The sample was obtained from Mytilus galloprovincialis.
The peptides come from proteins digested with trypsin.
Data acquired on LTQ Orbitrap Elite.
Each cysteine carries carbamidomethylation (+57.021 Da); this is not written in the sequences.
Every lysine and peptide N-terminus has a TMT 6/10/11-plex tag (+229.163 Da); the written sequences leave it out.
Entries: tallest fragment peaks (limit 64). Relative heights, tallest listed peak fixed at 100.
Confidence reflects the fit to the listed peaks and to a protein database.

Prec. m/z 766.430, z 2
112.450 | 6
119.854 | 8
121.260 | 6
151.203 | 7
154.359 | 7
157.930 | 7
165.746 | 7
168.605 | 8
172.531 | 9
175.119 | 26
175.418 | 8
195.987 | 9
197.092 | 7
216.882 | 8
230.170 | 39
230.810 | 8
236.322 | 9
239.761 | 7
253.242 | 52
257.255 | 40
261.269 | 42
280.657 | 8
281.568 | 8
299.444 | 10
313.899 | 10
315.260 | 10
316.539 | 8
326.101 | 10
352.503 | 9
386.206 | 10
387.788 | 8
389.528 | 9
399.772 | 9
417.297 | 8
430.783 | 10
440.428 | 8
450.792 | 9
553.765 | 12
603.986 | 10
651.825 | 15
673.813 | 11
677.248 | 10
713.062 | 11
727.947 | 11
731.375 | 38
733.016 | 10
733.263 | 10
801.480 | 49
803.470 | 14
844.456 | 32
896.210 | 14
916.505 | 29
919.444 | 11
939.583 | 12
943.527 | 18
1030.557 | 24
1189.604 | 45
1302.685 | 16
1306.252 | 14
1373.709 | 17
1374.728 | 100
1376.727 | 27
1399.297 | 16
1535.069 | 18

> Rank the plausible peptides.
LTGDDLVSVVER 99%

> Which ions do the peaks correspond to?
{"175.119": "y1", "230.170": "whole tag", "315.260": "a1", "386.206": "y3-17", "731.375": "b5", "801.480": "y7", "844.456": "b6", "916.505": "y8", "943.527": "b7", "1030.557": "b8", "1189.604": "y11"}